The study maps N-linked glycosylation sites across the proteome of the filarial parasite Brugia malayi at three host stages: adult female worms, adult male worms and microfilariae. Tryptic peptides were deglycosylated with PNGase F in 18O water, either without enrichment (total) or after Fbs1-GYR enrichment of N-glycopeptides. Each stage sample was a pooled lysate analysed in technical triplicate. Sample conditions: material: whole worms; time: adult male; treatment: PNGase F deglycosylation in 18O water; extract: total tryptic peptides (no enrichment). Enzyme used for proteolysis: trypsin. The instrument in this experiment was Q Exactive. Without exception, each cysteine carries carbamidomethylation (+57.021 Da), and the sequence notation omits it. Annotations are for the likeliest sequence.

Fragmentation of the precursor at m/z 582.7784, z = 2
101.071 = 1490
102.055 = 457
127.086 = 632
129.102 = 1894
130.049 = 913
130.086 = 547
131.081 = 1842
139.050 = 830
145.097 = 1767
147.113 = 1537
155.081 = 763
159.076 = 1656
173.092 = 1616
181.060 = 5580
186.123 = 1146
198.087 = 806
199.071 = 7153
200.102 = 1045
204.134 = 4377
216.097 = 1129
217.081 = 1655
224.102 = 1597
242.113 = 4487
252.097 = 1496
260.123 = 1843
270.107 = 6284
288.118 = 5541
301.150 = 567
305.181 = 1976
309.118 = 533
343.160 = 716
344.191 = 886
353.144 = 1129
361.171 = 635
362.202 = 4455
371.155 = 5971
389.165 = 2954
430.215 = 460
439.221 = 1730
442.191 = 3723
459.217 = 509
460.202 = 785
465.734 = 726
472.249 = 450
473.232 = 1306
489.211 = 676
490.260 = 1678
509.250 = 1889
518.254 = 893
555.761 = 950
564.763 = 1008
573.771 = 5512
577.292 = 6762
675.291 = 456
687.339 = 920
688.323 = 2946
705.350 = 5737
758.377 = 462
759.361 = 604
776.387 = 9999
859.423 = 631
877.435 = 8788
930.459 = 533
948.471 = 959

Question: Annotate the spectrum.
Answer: y(1) = 147.113, y(2) = 204.134, y(3) = 305.181, y(4) = 362.202, y(5) = 490.260, y(6) = 577.292, y(7) = 705.350, y(8) = 776.387, y(9) = 877.435, y(9)++ = 439.221, y(10) = 948.471, y(11)++ = 518.254, b(1) = 130.049, b(2) = 217.081, b(3) = 288.118, b(4) = 389.165, b(5) = 460.202, b(7) = 675.291, y(1)-H2O = 129.102, y(1)-NH3 = 130.086, y(2)-H2O = 186.123, y(4)-H2O = 344.191, y(5)-H2O = 472.249, y(5)-NH3 = 473.232, y(7)-H2O = 687.339, y(7)-NH3 = 688.323, y(8)-H2O = 758.377, y(8)-NH3 = 759.361, y(9)-H2O = 859.423, y(9)-H2O++ = 430.215, y(10)-H2O = 930.459, y(10)-H2O++ = 465.734, y(11)-H2O++ = 509.250, b(2)-H2O = 199.071, b(3)-H2O = 270.107, b(4)-H2O = 371.155, b(5)-H2O = 442.191, a(1) = 102.055, a(3) = 260.123, a(4) = 361.171, precursor-H2O++ = 573.771, int. SA-CO = 131.081, int. AT-CO = 145.097, int. AT-H2O = 155.081, int. SA = 159.076, int. AT = 173.092, int. QS-H2O = 198.087, int. AQ = 200.102, int. QS = 216.097, int. TAQ = 301.150, imm Q = 101.071

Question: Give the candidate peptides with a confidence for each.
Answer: [Acetyl]-SSATAQSQGTGK 99%

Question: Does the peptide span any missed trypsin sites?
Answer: The peptide contains none.